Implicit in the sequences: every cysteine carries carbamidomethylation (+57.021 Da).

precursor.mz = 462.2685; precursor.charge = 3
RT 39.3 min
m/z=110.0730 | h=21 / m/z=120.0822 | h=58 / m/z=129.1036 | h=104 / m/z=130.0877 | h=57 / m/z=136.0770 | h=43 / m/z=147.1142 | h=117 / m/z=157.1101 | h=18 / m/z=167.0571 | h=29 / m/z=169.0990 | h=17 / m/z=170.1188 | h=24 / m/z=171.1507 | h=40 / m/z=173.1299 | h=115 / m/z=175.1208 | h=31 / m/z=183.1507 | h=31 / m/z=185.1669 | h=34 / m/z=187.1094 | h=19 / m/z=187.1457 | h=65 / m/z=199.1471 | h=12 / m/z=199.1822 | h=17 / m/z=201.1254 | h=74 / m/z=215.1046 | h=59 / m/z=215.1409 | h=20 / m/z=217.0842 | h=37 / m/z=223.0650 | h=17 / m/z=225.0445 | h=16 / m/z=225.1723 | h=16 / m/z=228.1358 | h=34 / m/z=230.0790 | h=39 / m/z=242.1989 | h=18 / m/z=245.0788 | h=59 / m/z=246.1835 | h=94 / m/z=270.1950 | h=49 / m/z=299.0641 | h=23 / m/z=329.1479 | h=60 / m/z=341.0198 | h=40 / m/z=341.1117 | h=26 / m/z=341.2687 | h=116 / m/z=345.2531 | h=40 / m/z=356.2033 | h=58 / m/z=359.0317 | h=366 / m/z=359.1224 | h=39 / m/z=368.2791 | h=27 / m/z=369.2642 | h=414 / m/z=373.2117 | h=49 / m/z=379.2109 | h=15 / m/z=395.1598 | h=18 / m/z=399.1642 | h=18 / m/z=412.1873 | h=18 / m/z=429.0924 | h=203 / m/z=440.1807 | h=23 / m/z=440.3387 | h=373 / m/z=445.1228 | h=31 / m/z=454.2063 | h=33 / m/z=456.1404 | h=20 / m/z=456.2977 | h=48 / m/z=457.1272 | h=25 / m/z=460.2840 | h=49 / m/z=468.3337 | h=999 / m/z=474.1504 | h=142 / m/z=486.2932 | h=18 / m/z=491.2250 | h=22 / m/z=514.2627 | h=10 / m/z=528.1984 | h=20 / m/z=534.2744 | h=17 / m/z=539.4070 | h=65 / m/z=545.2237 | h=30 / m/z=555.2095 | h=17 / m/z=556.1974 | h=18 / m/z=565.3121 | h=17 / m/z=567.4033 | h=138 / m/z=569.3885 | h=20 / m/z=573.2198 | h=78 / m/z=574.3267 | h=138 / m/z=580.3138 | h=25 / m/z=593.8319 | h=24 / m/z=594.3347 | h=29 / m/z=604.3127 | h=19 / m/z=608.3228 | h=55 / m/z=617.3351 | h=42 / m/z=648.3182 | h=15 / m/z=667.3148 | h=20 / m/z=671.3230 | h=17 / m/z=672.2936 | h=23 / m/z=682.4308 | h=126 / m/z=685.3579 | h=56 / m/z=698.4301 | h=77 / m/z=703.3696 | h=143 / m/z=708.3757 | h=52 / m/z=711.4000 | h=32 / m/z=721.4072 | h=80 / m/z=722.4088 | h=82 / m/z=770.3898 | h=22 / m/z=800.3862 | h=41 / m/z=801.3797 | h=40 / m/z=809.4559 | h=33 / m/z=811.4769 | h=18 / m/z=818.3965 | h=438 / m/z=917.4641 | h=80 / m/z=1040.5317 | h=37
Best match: RLVVVDENDVVK
Reliability: firm
Chemical formula: C60H105N17O20 | Explained intensity: 63% | Precursor neutral mass: 1383.784 Da
Peak labels: [(129.10, "y1-H2O"), (130.09, "y1-NH3"), (147.11, "y1"), (171.15, "internal VV-CO"), (173.13, "y3^2"), (187.11, "internal VD-CO"), (199.15, "internal VV"), (215.10, "internal VD"), (217.08, "internal DE-CO"), (230.08, "internal ND"), (242.20, "a2"), (245.08, "internal DE"), (246.18, "y2"), (270.20, "b2"), (329.15, "internal NDV"), (341.11, "internal DEN-H2O"), (341.27, "a3"), (345.25, "y3"), (359.12, "internal DEN"), (369.26, "b3"), (440.34, "a4"), (460.28, "y4"), (468.33, "b4"), (474.15, "internal DEND"), (539.41, "a5"), (567.40, "b5"), (574.33, "y5"), (682.43, "b6"), (685.36, "y6-H2O"), (703.37, "y6"), (800.39, "y7-H2O"), (811.48, "b7"), (818.40, "y7"), (917.46, "y8")]

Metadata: Sample organism: Homo sapiens. These are HCD spectra.